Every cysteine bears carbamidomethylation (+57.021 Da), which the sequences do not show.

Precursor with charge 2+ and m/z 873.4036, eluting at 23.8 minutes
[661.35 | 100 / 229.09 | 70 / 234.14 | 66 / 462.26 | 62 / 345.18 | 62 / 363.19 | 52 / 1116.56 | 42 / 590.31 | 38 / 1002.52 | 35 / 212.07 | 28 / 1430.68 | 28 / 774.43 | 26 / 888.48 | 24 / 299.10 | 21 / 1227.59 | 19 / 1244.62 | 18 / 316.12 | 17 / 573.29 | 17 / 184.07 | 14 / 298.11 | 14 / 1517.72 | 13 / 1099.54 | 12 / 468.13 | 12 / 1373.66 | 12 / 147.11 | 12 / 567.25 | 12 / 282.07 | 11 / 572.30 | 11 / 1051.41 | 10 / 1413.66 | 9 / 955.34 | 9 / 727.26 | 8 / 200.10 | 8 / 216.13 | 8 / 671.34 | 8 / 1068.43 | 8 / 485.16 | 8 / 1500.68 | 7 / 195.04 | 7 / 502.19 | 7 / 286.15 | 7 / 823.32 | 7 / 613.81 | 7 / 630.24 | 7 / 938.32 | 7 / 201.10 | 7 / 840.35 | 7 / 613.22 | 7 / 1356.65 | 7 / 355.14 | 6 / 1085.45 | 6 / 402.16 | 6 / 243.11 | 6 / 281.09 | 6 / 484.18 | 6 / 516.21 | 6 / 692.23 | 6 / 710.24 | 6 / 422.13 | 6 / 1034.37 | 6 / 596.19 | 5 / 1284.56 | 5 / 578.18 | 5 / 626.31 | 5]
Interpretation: NNSGEQNNNIAQVESK (confidence 0.99)
Modified residues: none; Matched intensity: 86%; Protein's organism: Flavobacterium johnsoniae
Ions assigned: 147.11 (y1) | 200.10 (int(AQ)) | 201.10 (a2) | 212.07 (b2-NH3) | 216.13 (y2-H2O) | 229.09 (b2) | 234.14 (y2) | 243.11 (int(QN)) | 298.11 (b3-H2O) | 299.10 (b3-NH3) | 316.12 (b3) | 345.18 (y3-H2O) | 355.14 (b4-H2O) | 363.19 (y3) | 402.16 (int(SGEQ)) | 462.26 (y4) | 484.18 (b5-H2O) | 485.16 (b5-NH3) | 502.19 (b5) | 572.30 (y5-H2O) | 573.29 (y5-NH3) | 590.31 (y5) | 613.22 (b6-NH3) | 613.81 (y11-H2O^2+) | 630.24 (b6) | 661.35 (y6) | 727.26 (b7-NH3) | 774.43 (y7) | 888.48 (y8) | 955.34 (b9-NH3) | 1002.52 (y9) | 1068.43 (b10-NH3) | 1085.45 (b10) | 1099.54 (y10-NH3) | 1116.56 (y10) | 1227.59 (y11-NH3) | 1244.62 (y11) | 1284.56 (b12) | 1373.66 (y12) | 1413.66 (y13-NH3) | 1430.68 (y13) | 1500.68 (y14-NH3) | 1517.72 (y14)

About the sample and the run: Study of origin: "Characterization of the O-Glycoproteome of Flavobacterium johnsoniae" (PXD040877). The sample is from Flavobacterium johnsoniae UW101. Conditions of this sample: strain: UW101; extract: SDS-PAGE gel bands, trypsin digest. Digestion enzyme: trypsin. Spectra were acquired on Orbitrap Fusion Lumos.